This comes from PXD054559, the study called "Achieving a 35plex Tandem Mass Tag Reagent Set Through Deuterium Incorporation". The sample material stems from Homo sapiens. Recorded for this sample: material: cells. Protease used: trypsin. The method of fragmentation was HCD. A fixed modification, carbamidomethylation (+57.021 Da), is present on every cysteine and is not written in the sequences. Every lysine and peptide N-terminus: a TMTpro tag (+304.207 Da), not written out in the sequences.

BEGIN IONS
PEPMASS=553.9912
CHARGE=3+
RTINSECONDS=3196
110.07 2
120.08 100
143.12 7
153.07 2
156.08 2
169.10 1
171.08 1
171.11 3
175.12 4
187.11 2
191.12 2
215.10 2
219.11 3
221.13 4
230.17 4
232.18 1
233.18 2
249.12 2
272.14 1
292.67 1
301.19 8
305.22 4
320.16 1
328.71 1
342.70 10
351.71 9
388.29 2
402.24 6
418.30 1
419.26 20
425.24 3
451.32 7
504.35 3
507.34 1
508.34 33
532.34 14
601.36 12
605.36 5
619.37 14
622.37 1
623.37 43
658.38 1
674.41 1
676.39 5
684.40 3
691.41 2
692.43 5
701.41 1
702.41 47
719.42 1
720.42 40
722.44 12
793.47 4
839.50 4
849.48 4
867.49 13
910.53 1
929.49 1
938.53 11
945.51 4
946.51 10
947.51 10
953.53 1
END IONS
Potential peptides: {"NLSTFAVDGK": "99%"}
Molecular formula: C62[13C]14H124N14[15N]4O22
Calculated monoisotopic mass: 1658.9489 Da
Error: +1.7 ppm
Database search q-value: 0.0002
Protein: Glutamine amidotransferase-like class 1 domain-containing protein 3, mitochondrial (GATD3, P0DPI2)
Precursor neutral mass: 1658.952 Da
Residues whose order the peaks leave open: none
Peak labels: 120.08 is Imm-F, 702.41 is b4-H2O, 623.37 is y3, 720.42 is b4, 508.34 is y2, 419.26 is b1, 619.37 is b3, 532.34 is b2, 867.49 is b5, 722.44 is y4, 601.36 is b3-H2O, 938.53 is b6, 451.32 is y1, 143.12 is internal AV-CO, 605.36 is y3-H2O, 692.43 is a4, 793.47 is y5, 839.50 is a5, 305.22 is whole tag, 221.13 is internal TF-CO, 849.48 is b5-H2O, 219.11 is internal FA, 171.11 is internal AV, 504.35 is a2, 191.12 is internal FA-CO, 187.11 is internal VD-CO, 249.12 is internal TF, 215.10 is internal VD, 910.53 is a6, 320.16 is internal TFA